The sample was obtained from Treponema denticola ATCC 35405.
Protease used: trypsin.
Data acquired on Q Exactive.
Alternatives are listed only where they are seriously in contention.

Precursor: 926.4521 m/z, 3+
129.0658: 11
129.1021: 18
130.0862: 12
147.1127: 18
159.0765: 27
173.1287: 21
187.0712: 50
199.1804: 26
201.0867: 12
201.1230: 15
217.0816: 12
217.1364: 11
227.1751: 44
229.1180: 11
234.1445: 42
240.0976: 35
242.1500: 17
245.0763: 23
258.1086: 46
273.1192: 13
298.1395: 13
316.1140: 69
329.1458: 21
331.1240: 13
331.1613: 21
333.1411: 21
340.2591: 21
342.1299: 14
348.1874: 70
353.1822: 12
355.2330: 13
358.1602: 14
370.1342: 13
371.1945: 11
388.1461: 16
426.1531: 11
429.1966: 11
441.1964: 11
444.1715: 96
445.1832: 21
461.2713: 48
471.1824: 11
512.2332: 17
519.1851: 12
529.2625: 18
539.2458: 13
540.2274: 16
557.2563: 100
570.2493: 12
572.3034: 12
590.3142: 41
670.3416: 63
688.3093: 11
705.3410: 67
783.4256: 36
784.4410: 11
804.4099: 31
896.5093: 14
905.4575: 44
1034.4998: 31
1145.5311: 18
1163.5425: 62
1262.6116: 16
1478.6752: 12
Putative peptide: DAEQIIILMGSGADTVEETVDELNSK [99%]
Elemental formula: C116H193N29O47S; Theoretical neutral mass: 2776.3324 Da; Mass error: +0.7 ppm; Bond coverage: 19 of 25; Observed mass: 2776.334 Da; Order not shown by the fragments: D1-A2, M9-A13, D14-T15
Peaks accounted for: [(129.0658, "internal GA"), (129.1021, "y1-18"), (130.0862, "y1-17"), (147.1127, "y1"), (159.0765, "a2"), (173.1287, "internal TV-28"), (187.0712, "b2"), (199.1804, "internal II-28"), (201.0867, "internal AE"), (201.1230, "internal TV"), (217.0816, "internal DT"), (227.1751, "internal II"), (229.1180, "internal VE"), (234.1445, "y2"), (240.0976, "internal EQ-18"), (242.1500, "internal QI"), (245.0763, "internal DE"), (258.1086, "internal EQ"), (273.1192, "internal GSGA"), (316.1140, "b3"), (329.1458, "internal AEQ"), (331.1240, "internal SGAD"), (331.1613, "y3-17"), (340.2591, "internal III"), (348.1874, "y3"), (353.1822, "internal EQI-18"), (355.2330, "internal QII"), (358.1602, "internal VEE"), (371.1945, "internal EQI"), (444.1715, "b4"), (461.2713, "y4"), (529.2625, "a5"), (539.2458, "b5-18"), (540.2274, "b5-17"), (557.2563, "b5"), (572.3034, "y5-18"), (590.3142, "y5"), (670.3416, "b6"), (688.3093, "y6-17"), (705.3410, "y6"), (783.4256, "b7"), (804.4099, "y7"), (896.5093, "b8"), (905.4575, "y8"), (1034.4998, "y9"), (1145.5311, "y10-18"), (1163.5425, "y10"), (1262.6116, "y11"), (1478.6752, "y13")]